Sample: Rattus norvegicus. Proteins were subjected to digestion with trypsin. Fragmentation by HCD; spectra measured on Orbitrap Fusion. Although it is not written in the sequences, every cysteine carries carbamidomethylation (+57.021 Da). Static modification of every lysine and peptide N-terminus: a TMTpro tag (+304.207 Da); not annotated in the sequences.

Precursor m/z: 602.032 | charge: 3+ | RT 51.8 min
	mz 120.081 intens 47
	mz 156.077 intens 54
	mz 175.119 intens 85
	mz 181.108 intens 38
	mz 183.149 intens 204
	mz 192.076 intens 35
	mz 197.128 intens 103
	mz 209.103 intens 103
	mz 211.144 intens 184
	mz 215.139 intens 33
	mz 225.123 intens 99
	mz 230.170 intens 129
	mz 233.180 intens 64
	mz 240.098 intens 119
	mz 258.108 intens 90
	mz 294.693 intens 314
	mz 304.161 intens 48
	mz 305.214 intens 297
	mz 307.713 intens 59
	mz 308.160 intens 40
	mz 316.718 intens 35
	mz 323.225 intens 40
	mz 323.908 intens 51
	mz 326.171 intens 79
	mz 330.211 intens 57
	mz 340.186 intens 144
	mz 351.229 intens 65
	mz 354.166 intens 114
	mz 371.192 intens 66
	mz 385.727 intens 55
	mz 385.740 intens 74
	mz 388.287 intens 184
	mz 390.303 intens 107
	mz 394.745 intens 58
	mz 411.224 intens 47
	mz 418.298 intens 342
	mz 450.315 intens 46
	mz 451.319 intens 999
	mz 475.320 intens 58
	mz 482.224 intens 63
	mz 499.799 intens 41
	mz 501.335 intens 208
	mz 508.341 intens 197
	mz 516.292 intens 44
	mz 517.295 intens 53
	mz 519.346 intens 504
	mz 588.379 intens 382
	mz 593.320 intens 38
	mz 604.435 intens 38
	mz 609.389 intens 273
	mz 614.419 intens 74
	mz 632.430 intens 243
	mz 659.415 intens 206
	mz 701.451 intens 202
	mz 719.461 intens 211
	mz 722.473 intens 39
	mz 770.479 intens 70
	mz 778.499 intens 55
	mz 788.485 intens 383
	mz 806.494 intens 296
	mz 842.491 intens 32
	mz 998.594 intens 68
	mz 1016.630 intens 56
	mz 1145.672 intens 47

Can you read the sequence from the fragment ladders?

Given a precursor m/z of 602.032 and a charge of 3+, the neutral mass equals 1803.074 Da.

y ions, from the C-terminus, starting at water plus a proton (19.018):
y1 451.319: +432.301 = K(+304.21)
y2 588.379: +137.060 = H
y3 659.415: +71.036 = A
y ion 998.594: +339.179 = an unread stretch
From the last y ion to the whole peptide (MH+): 805.49 = an unread stretch

Reading from the N-terminal end, the b series starts at a proton (1.007):
b1 418.298: +417.291 = L/I with the terminal +304.21
b2 519.346: +101.048 = T
b3 632.430: +113.084 = L/I
b4 719.461: +87.031 = S
b5 806.494: +87.033 = S
b7 1016.630: +210.136 = a mass that would fit L/I + P
b8 1145.672: +129.042 = E
The last b ion falls 640.40 short of MH+ minus water, which corresponds to an unread stretch

That gives LTLSS<210.136>EAHK; these steps do not settle the rest. Any L could be I.

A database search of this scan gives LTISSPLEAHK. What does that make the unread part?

210.136 Da is PL, whose residues add up to 210.137.
Its calculated mass is 1803.075 Da, and the precursor gives 1803.074.

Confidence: 0.99
Fragment matches: 181.11 internal AH-CO | 183.15 internal PL-CO | 197.13 internal TI-H2O | 209.10 internal AH | 211.14 internal PL | 215.14 internal TI | 294.69 y2 2+ | 305.21 intact tag | 330.21 y3 2+ | 340.19 internal PLE | 385.73 y4-H2O 2+ | 390.30 a1 | 411.22 internal PLEA | 418.30 b1 | 451.32 y1 | 499.80 y6 2+ | 501.34 b2-H2O | 519.35 b2 | 588.38 y2 | 604.44 a3 | 614.42 b3-H2O | 632.43 b3 | 659.42 y3 | 701.45 b4-H2O | 719.46 b4 | 778.50 a5 | 788.49 b5-H2O | 806.49 b5 | 998.59 y6 | 1016.63 b7 | 1145.67 b8